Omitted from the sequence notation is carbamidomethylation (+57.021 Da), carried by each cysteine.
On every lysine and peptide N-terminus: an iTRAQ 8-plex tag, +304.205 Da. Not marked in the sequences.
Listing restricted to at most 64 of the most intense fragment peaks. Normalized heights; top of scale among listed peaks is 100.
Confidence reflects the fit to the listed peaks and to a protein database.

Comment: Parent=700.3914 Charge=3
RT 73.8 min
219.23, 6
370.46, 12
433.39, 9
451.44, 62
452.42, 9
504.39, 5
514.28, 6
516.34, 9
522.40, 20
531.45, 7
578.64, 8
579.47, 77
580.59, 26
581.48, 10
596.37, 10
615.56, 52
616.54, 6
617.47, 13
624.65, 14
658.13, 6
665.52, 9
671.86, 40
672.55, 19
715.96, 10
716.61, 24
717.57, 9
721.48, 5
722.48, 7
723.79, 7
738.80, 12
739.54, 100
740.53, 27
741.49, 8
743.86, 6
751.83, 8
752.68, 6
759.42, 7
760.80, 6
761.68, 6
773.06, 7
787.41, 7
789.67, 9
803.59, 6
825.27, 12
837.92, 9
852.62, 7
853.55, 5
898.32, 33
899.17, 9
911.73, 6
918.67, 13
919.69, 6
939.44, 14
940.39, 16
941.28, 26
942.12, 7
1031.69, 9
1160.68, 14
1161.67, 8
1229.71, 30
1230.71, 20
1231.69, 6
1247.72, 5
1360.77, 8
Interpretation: QALVSDLESICGAK
Match probability: 0.99
Molecular formula: C76[13C]14H155N23[15N]2O29S
Calculated monoisotopic mass: 2098.1554 Da
Precursor mass error: -1.4 ppm
Share of listed intensity explained: 69%
Precursor neutral mass: 2098.152 Da
Ions assigned: 739.54 is y4, 579.47 is y3, 451.44 is y1, 615.56 is b9-H2O++, 671.86 is b10-H2O++, 1229.71 is b9-H2O, 740.53 is y4 13C, 580.59 is y3 13C, 716.61 is b4, 1230.71 is b9-H2O 13C, 522.40 is y2, 1160.68 is b8, 624.65 is b9++, 617.47 is b3, 918.67 is b6, 370.46 is y4++, 825.27 is b13++ or y13-H2O++, 452.42 is y1 13C, 433.39 is b1, 717.57 is b4 13C, 1031.69 is b7, 789.67 is b12++ or y12-H2O++, 516.34 is b7++, 1360.77 is b10, 1161.67 is b8 13C, 852.62 is y5, 722.48 is y4-NH3, 803.59 is b5, 919.69 is b6 13C, 1247.72 is b9, 853.55 is y5 13C, 721.48 is y4-H2O

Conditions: The sample is from Rattus rattus. Sample conditions: material: INS-1E insulinoma cells; strain: INS-1E. Protease for the digest: trypsin. The spectra come from LTQ Orbitrap Velos, and fragmentation was by CID. Low-resolution MS/MS; allow 0.5 m/z on fragment masses.